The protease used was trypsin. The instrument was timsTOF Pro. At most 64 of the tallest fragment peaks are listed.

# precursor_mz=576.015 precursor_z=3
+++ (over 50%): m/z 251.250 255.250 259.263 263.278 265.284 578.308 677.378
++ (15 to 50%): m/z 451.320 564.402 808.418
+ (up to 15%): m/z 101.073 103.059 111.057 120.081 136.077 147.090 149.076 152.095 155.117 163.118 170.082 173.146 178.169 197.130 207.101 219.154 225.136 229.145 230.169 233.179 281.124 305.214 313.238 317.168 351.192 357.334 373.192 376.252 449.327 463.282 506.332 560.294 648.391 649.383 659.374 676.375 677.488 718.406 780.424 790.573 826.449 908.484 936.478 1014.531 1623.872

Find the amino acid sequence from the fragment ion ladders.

At charge 3+, a precursor m/z of 576.015 gives a neutral mass of 1725.023 Da.

y series read C-terminus first; origin at water plus a proton (19.018):
y1 451.320: +432.302 = K(+304.21)
y2 564.402: +113.082 = L/I
y3 677.488: +113.086 = L/I
y4 790.573: +113.085 = L/I
Step from the last y ion to MH+: 935.46 = an open gap

Here is the b series, read from the N-terminus and starting from a proton (1.007):
b1 376.252: +375.245 = A with the terminal +304.21
b2 463.282: +87.030 = S
b3 578.308: +115.026 = D
b4 677.378: +99.070 = V
b5 808.418: +131.040 = M
b6 936.478: +128.060 = Q

It matches (tmtpro)-ASDVMQLLLK(tmtpro), which is 1725.036 Da by calculation. Note that the steps do not separate L from I.

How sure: 99%
Ions assigned: 451.320 [y1], 564.402 [y2], 677.488 [y3], 790.573 [y4], 376.252 [b1], 463.282 [b2], 578.308 [b3], 677.378 [b4], 808.418 [b5], 936.478 [b6], 560.294 [b3-18], 659.374 [b4-18], 649.383 [a4], 780.424 [a5], 908.484 [a6], 373.192 [int(MQL)], 305.214 [whole tag]